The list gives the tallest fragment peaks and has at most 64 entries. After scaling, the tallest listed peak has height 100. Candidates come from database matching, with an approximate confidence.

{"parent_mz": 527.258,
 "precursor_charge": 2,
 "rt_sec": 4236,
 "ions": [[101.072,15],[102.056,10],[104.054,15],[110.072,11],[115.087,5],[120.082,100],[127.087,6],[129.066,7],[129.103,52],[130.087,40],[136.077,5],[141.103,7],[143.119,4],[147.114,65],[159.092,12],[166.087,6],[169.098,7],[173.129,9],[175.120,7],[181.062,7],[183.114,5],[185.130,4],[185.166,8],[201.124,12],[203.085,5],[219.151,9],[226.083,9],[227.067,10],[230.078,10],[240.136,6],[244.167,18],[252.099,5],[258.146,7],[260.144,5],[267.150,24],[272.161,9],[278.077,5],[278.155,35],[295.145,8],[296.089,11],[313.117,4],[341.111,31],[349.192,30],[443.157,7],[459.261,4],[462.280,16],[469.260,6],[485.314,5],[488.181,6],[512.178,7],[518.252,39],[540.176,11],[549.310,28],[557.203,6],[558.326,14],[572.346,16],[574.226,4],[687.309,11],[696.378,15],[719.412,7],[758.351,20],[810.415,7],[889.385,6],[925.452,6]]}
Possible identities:
- QN[Deamidated]NFSLAMK (98%)
PTMs: deamidation on N2 | Formula: C45H72N12O15S | Matched intensity: 69% | Bonds covered: 8 of 8 | Neutral mass: 1052.501 Da | Residues whose order the peaks leave open: none
Ion assignments: 147.114 -> y1 | 278.155 -> y2 | 349.192 -> y3 | 462.280 -> y4 | 549.310 -> y5 | 696.378 -> y6 | 810.415 -> y7 | 925.452 -> y8 | 129.103 -> y1-H2O | 130.087 -> y1-NH3 | 260.144 -> y2-H2O | 226.083 -> b2-H2O | 227.067 -> b2-NH3 | 341.111 -> b3-NH3 | 488.181 -> b4-NH3 | 574.226 -> b5-H2O | 687.309 -> b6-H2O | 758.351 -> b7-H2O | 889.385 -> b8-H2O | 101.072 -> a1 | 518.252 -> p-H2O^2+ | 173.129 -> int SL-CO | 183.114 -> int SL-H2O | 185.130 -> int LA | 201.124 -> int SL | 203.085 -> int AM | 230.078 -> int N[Deamidated]N | 272.161 -> int SLA | 104.054 -> M immonium | 120.082 -> F immonium

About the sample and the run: Sample: Homo sapiens. The sample: method: Q Exactive, LC-MS/MS. The digestion used trypsin. Fragmentation | HCD.